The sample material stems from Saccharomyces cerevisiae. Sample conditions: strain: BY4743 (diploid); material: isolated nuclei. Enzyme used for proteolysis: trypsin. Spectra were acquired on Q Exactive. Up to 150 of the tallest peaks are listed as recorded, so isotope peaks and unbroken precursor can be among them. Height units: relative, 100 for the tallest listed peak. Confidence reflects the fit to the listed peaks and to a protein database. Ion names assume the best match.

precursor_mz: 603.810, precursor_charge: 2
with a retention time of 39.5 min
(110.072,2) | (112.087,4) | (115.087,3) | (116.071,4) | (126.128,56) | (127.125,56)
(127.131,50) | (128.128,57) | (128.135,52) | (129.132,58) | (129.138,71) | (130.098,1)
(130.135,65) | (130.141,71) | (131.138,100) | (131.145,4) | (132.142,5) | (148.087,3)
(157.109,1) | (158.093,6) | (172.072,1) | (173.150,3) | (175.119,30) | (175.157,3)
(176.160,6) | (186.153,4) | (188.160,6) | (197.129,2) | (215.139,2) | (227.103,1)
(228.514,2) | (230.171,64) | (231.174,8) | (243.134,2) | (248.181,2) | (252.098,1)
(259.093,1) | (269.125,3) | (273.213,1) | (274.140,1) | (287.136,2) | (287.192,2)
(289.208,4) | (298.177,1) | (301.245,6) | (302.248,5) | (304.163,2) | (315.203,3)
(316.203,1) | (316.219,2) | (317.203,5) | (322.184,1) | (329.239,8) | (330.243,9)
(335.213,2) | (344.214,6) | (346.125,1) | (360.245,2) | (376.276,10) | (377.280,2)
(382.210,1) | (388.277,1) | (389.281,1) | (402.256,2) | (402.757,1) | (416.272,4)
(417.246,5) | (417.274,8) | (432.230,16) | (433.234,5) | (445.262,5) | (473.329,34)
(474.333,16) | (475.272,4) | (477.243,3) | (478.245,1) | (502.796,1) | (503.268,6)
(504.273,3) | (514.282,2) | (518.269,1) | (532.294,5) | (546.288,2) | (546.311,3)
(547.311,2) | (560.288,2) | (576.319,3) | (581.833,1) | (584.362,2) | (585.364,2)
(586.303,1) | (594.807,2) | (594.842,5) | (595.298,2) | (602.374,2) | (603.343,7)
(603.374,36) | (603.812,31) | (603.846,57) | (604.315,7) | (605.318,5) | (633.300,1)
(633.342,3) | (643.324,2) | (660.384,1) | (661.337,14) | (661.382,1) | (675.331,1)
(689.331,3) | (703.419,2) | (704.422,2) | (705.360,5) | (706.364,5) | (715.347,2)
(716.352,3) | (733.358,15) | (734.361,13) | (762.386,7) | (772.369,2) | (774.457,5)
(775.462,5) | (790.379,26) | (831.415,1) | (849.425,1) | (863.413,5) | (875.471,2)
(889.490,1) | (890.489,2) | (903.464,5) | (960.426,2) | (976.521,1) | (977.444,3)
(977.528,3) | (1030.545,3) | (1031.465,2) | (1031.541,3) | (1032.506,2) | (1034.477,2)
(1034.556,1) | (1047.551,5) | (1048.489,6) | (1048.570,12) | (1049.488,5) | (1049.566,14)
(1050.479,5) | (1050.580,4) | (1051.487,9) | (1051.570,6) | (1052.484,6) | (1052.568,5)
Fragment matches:
y1 +R	175.119
y2 +E	304.163
y3 +L	417.246
y4 +E	546.288
y5 +E	675.331
y7 +TS	863.413
b1 +[TMT6plex]-N	344.214
b2 +T	445.262
b3 +S	532.294
b4 +E	661.337
b5 +E	790.379
b6 +L	903.464
b7 +E	1032.506
y1-H2O	157.109
y1-NH3	158.093
y2-NH3	287.136
b3-H2O	514.282
b4-H2O	643.324
b5-H2O	772.369
a1	316.219
a4	633.342
a5	762.386
a6	875.471
precursor-H2O++	594.807
precursor-NH3++	595.298
precursor++	603.812
internal SEE	346.125
imm R-NH3	112.087
tag ion	230.171
reporter ion	126.128
reporter ion	127.125
reporter ion	127.131
reporter ion	128.128
reporter ion	128.135
reporter ion	129.132
reporter ion	129.138
reporter ion	130.135
reporter ion	130.141
reporter ion	131.138
reporter ion	131.145
reporter ion isotope	132.142
tag ion isotope	231.174
precursor++ isotope	604.315
Likeliest peptide: [TMT6plex]-NTSEELER [99%]
Modifications: a TMT 6/10/11-plex tag on the N-terminus; Molecular formula: C46[13C]4H84N13[15N]O20; Calculated monoisotopic mass: 1205.6091 Da; Matched intensity: 63%; Backbone bonds with an ion: 7 of 7; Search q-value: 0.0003; Protein match: Ergosterol biosynthesis protein 29 (ERG29, P40207); Location: 64-71; Taxon: Saccharomyces cerevisiae; Neutral mass: 1205.605 Da